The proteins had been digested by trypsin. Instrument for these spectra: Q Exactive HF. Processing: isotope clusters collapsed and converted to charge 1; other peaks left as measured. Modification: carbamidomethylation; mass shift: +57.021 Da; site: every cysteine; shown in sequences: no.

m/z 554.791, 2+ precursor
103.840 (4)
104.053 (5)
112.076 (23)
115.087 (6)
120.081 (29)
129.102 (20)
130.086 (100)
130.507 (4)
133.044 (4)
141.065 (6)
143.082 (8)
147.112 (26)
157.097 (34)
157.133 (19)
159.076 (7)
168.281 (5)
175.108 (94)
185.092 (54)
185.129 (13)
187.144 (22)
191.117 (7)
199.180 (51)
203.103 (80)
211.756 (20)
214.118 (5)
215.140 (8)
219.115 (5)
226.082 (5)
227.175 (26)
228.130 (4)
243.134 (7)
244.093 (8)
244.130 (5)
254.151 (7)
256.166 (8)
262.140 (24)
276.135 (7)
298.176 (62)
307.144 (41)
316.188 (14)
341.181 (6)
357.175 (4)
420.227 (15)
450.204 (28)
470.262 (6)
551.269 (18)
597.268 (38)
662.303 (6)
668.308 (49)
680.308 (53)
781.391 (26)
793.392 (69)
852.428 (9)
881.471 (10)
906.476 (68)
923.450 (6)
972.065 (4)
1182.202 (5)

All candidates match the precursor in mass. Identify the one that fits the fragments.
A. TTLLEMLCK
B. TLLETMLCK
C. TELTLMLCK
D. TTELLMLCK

Option A. Tally of matched b and y ions: 10 for A, 6 for B, 5 for C and 7 for D.

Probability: 99%
Marked peaks: 147.112: y1; 307.144: y2; 420.227: y3; 551.269: y4; 276.135: y4++; 680.308: y5; 793.392: y6; 906.476: y7; 203.103: b2; 316.188: b3; 129.102: y1-H2O; 130.086: y1-NH3; 662.303: y5-H2O; 185.092: b2-H2O; 298.176: b3-H2O; 175.108: a2; 187.144: internal-TL-CO; 199.180: internal-LL-CO; 215.140: internal-TL; 227.175: internal-LL; 243.134: internal-LE; 104.053: Imm-M; 133.044: Imm-C(cam)